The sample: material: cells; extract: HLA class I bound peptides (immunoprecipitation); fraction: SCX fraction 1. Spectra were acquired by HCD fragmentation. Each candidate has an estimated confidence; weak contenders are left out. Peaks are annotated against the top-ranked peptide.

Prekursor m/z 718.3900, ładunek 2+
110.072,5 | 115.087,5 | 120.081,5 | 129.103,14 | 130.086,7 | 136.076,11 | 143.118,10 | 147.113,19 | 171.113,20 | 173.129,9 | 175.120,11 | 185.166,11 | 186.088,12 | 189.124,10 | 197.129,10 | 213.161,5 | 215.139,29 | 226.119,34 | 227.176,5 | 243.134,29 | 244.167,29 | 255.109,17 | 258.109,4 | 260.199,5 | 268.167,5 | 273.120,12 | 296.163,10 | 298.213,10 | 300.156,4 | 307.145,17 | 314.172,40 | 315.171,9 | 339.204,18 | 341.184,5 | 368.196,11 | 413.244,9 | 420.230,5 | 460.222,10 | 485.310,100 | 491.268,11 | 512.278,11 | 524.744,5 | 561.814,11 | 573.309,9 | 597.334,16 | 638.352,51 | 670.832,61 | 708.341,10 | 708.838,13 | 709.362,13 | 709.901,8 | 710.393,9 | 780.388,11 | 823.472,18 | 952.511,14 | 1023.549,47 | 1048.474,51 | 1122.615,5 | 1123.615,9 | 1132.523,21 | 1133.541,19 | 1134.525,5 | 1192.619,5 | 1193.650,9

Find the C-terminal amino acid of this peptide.
Lysine, symbol K.

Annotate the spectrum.
147.113 is y1; 244.167 is y2; 638.352 is y6; 823.472 is y8; 952.511 is y9; 1023.549 is y10; 512.278 is y10^2; 1122.615 is y11; 561.814 is y11^2; 1193.650 is y12; 597.334 is y12^2; 243.134 is b2; 314.172 is b3; 413.244 is b4; 1192.619 is b12; 129.103 is y1-18; 130.086 is y1-17; 296.163 is b3-18; 215.139 is a2; 258.109 is internal AEG; 300.156 is internal VAE

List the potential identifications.
  Q[Deamidated]LAVAEGKPPEAPK (confidence 0.99)

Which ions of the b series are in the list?
b2, b3, b4 and b12.

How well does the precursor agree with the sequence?
Calculation gives m/z 718.3932, hence an error of -4.5 ppm.

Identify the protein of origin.
Methionine--tRNA ligase, cytoplasmic (MARS1, P56192), residues 882 to 895.